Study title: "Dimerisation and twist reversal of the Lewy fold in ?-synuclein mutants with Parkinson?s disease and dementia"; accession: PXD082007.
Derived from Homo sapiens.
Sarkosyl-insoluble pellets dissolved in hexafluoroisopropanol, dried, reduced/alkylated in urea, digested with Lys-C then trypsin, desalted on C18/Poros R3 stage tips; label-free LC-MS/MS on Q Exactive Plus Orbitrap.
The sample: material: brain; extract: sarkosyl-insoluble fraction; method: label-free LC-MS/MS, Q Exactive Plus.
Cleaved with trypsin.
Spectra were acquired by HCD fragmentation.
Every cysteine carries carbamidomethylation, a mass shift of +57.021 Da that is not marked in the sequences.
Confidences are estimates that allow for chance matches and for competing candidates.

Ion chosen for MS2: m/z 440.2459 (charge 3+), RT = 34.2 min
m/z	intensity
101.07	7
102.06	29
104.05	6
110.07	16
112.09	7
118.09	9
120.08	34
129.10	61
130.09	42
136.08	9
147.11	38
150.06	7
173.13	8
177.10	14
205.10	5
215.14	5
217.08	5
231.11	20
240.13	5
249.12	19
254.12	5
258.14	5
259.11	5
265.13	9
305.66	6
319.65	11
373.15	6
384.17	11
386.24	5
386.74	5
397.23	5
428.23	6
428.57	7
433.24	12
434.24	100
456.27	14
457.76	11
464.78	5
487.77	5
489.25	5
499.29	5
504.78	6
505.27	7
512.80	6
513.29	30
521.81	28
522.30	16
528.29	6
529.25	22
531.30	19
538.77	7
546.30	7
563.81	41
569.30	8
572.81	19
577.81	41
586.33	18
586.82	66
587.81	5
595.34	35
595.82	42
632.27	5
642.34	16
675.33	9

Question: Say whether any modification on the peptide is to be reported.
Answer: None to report.

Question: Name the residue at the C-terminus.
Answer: Residue: lysine (K).

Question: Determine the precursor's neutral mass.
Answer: It is 1317.716 Da, since (m/z − 1.00728) × 3 gives that value.

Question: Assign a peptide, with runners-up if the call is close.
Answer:
1) EFNRLIRNEK (prob. 99%)

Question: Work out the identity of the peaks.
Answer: parent-H2O³⁺ 434.24; b9²⁺ 586.82; y1-H2O 129.10; y1-NH3 130.09; b9-H2O²⁺ 577.81; y1 147.11; y9²⁺ 595.34; Imm-F 120.08; b8-H2O²⁺ 513.29; a1 102.06; y8²⁺ 521.81; b4-H2O 529.25; a2 249.12; b8²⁺ 522.30; b5-H2O 642.34; b7-H2O²⁺ 456.27; b4-H2O²⁺ 265.13; y4 546.30; Imm-R-NH3 112.09; y8-H2O²⁺ 512.80; y4-H2O 528.29; b3-H2O 373.15; y2-H2O 258.14; y9³⁺ 397.23; y6²⁺ 386.74; b2-H2O 259.11; y7²⁺ 464.78